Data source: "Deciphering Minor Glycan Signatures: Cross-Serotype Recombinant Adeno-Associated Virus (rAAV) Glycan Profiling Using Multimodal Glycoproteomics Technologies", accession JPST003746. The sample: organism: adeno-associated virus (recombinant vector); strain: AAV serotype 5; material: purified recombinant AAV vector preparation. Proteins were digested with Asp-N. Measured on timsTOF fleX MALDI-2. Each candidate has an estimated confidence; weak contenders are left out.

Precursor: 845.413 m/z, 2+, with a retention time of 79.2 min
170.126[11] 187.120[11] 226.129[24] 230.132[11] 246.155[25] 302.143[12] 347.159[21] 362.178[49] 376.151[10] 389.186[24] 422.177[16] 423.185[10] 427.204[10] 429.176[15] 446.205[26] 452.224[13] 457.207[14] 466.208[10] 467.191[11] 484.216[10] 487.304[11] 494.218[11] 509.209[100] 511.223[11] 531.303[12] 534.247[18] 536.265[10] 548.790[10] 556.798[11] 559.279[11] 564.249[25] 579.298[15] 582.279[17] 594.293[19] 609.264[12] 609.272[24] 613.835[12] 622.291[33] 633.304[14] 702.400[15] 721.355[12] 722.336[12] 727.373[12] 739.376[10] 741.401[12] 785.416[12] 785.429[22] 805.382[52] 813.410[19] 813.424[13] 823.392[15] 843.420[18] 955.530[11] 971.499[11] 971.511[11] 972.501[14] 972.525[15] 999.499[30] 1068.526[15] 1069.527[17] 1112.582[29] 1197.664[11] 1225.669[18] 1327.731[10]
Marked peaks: y7 at 843.420; y8 at 971.499; y9 at 1068.526; b3 at 362.178; b4 at 509.209; b5 at 622.291; internal PQY at 389.186; internal PQYG at 446.205; internal PQYGY at 609.272; y8 13C at 972.501; y9 13C at 1069.527
Likeliest peptide: DVFM(+15.99)IPQYGYLTLN - good, 90%
Explained intensity: 29%
Measured neutral mass: 1688.811 Da